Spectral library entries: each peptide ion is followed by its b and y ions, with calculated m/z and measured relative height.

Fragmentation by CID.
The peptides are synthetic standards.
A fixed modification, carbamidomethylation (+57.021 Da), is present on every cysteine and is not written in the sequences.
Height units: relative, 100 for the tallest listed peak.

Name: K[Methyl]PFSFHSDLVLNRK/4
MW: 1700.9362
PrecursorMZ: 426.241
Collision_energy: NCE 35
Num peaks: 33
147.11 1 y1
209.13 3 y3++
240.17 3 b2
265.67 20 y4++
286.51 2 y7+++
303.21 4 y2
311.17 1 b5++
315.21 6 y5++
361.21 27 y9+++
371.75 25 y6++
379.70 27 b6++
387.24 3 b3
391.54 2 b10+++
410.23 9 y10+++
417.26 61 y3
467.25 2 b12+++
472.78 51 y8++
474.27 9 b4
480.73 48 b8++
488.26 10 y12+++
519.28 17 b13+++
520.62 69 y13+++
530.34 69 y4
537.27 100 b9++
541.31 27 y9++
586.81 37 b10++
614.84 3 y10++
621.34 16 b5
629.41 5 y5
643.35 2 b11++
658.36 12 y11++
731.89 4 y12++
742.49 1 y6

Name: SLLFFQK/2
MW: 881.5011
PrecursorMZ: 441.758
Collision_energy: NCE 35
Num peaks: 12
147.11 2 y1
201.12 35 b2
275.17 2 y2
314.21 19 b3
341.70 14 y5++
398.24 3 y6++
422.24 14 y3
461.28 7 b4
569.31 45 y4
608.34 2 b5
682.39 100 y5
736.40 4 b6

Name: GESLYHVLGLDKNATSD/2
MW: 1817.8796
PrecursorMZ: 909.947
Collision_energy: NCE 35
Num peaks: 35
387.19 2 b4
450.23 5 b8++
460.72 1 y9++
478.75 5 b9++
507.20 2 y5
517.26 3 y10++
535.29 1 b10++
550.25 3 b5
566.80 3 y11++
592.80 10 b11++
635.30 15 y6
656.85 3 b12++
687.31 11 b6
713.87 11 b13++
716.86 4 y13++
749.39 21 b14++
750.33 17 y7
773.40 5 y14++
786.38 39 b7
799.91 25 b15++
816.92 17 y15++
843.43 51 b16++
863.41 8 y8
881.44 100 y16++
899.46 21 b8
920.43 15 y9
956.48 9 b9
1033.52 25 y10
1069.57 24 b10
1132.58 12 y11
1184.59 19 b11
1269.64 12 y12
1312.69 9 b12
1432.71 3 y13
1497.77 2 b14

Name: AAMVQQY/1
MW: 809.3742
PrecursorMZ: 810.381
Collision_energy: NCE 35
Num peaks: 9
274.12 22 b3
310.14 22 y2
373.19 45 b4
438.20 53 y3
501.25 61 b5
537.27 51 y4
629.31 100 b6
668.31 13 y5
739.34 2 y6

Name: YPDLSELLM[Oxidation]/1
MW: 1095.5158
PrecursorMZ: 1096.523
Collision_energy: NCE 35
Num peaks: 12
376.15 5 b3
392.22 4 y3
489.23 9 b4
521.26 4 y4
576.27 6 b5
608.30 7 y5
705.31 27 b6
721.38 7 y6
818.39 73 b7
836.41 1 y7
931.48 100 b8
933.46 5 y8

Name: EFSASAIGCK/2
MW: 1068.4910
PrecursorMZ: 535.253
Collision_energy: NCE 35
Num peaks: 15
277.12 6 b2
307.14 6 y2
318.16 2 y6++
364.15 100 b3
397.20 13 y8++
435.19 2 b4
470.73 1 y9++
477.25 46 y4
522.22 2 b5
548.29 33 y5
593.26 2 b6
635.32 61 y6
706.34 16 b7
793.39 25 y8
923.39 1 b9

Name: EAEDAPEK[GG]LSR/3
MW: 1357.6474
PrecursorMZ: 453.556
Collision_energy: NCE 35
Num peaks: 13
175.12 6 y1
262.15 25 y2
309.19 32 y4++
373.71 4 y5++
375.24 27 y3
422.24 100 y6++
445.16 1 b4
457.76 13 y7++
515.27 31 y8++
516.19 14 b5
579.79 12 y9++
592.78 2 b10++
617.37 1 y4

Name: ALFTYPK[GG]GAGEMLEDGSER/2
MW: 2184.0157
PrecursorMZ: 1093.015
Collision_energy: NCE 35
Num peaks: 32
433.24 2 b4
448.22 14 y4
533.23 3 y9++
563.24 5 y5
596.31 4 b5
597.26 1 y11++
692.28 6 y6
693.36 2 b6
747.38 2 b13++
795.36 100 y14++
805.37 6 y7
876.90 13 y15++
927.42 11 y16++
935.50 7 b7
936.41 12 y8
992.52 6 b8
1000.95 15 y17++
1057.50 2 y18++
1063.56 4 b9
1065.45 4 y9
1122.47 15 y10
1193.51 5 y11
1249.62 2 b11
1250.53 26 y12
1380.66 2 b12
1492.67 4 y13
1493.75 4 b13
1589.72 67 y14
1622.79 2 b14
1737.82 5 b15
1752.79 5 y15
1853.83 1 y16

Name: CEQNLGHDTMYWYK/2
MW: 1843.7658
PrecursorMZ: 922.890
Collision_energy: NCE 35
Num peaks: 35
290.08 9 b2
310.18 11 y2
418.14 6 b3
420.18 5 b7++
477.69 3 b8++
496.26 31 y3
528.21 9 b9++
532.18 17 b4
572.25 5 y8++
593.73 6 b10++
600.76 8 y9++
645.27 16 b5
657.30 12 y10++
659.32 23 y4
675.27 8 b11++
702.29 22 b6
714.32 5 y11++
768.31 17 b12++
778.35 25 y12++
790.36 17 y5
839.35 14 b7
842.87 6 y13++
849.84 20 b13++
891.41 64 y6
954.37 28 b8
1006.43 27 y7
1055.42 9 b9
1143.49 36 y8
1186.46 19 b10
1200.51 100 y9
1313.60 23 y10
1349.52 45 b11
1427.64 14 y11
1535.60 36 b12
1698.67 16 b13

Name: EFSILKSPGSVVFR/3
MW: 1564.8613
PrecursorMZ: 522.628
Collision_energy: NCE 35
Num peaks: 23
175.12 1 y1
211.13 1 y3++
260.67 3 y4++
277.12 4 b2
304.18 3 y5++
322.19 12 y2
381.22 19 y7++
421.26 38 y3
424.73 10 y8++
477.23 2 b4
480.26 5 b9++
488.78 47 y9++
545.32 100 y10++
573.31 8 b11++
590.32 2 b5
601.87 12 y11++
607.36 6 y5
645.38 29 y12++
664.38 7 y6
718.41 1 b6
761.43 5 y7
805.45 1 b7
848.46 3 y8

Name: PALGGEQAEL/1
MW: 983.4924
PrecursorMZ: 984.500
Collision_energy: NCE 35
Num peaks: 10
339.20 2 b4
396.22 2 b5
460.24 2 y4
525.27 20 b6
653.33 29 b7
703.33 5 y7
724.36 40 b8
816.41 20 y8
853.41 100 b9
887.45 2 y9

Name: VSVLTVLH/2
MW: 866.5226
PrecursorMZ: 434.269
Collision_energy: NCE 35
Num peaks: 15
156.08 5 y1
187.11 39 b2
269.16 12 y2
286.18 17 b3
341.22 29 y6++
368.23 23 y3
384.73 5 y7++
399.26 36 b4
469.28 83 y4
500.31 5 b5
582.36 84 y5
599.38 2 b6
681.43 100 y6
712.46 2 b7
768.46 19 y7

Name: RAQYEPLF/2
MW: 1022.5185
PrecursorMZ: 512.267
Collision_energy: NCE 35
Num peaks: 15
166.09 31 y1
228.15 1 b2
279.17 2 y2
356.20 7 b3
373.19 24 b6++
376.22 79 y3
429.73 39 b7++
505.27 12 y4
519.27 6 b4
648.31 95 b5
668.33 5 y5
745.36 6 b6
796.39 2 y6
858.45 100 b7
867.42 8 y7